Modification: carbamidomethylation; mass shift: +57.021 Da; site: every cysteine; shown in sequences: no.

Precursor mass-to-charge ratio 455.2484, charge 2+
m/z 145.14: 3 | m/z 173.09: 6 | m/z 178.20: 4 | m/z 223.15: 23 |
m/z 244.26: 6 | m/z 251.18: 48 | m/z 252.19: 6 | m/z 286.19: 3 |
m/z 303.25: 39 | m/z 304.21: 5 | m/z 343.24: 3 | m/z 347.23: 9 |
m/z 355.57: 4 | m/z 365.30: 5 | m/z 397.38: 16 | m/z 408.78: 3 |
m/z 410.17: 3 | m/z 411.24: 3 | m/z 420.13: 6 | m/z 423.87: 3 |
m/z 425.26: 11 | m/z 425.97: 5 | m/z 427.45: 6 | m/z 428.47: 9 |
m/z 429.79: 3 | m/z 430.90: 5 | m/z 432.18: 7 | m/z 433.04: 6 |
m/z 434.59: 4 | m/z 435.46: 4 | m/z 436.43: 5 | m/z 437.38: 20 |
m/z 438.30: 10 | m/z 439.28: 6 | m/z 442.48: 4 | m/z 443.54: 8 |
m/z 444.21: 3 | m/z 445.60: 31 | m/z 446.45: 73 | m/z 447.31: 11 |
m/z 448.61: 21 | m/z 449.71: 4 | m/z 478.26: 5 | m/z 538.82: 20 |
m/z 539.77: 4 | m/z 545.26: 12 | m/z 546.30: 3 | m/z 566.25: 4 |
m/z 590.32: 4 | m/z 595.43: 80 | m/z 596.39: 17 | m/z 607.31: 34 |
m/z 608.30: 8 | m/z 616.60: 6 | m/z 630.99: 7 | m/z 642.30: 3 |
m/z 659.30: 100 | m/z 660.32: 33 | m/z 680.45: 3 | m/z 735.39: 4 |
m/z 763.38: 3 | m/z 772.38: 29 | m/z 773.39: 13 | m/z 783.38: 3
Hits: {"HLNIEQR": "near certain"}
Molecular formula: C38H64N14O12
Theoretical neutral mass: 908.4828 Da
Source protein: COR domain-containing protein (A0A8W8LYB0)
Position in protein: 390-396
Protein's organism: Magallana gigas
Measured neutral mass: 908.482 Da
Assigned peaks:
659.30: y5
446.45: p-H2O++
251.18: b2
303.25: y2
607.31: b5
660.32: y5 isotope
772.38: y6
223.15: a2
773.39: y6 isotope
545.26: y4
347.23: b3-H2O
608.30: b5 isotope
432.18: y3
365.30: b3
478.26: b4
590.32: b5-NH3
735.39: b6
546.30: y4 isotope
286.19: y2-NH3
642.30: y5-NH3

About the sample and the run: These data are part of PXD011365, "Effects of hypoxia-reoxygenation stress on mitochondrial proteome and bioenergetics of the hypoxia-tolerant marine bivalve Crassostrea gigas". Biological source: Magallana gigas. Experimental condition: material: gill mitochondria; extract: phosphoprotein-enriched mitochondrial proteins. The peptides come from proteins digested with trypsin. MS2 resolution: low (0.5 m/z tolerance).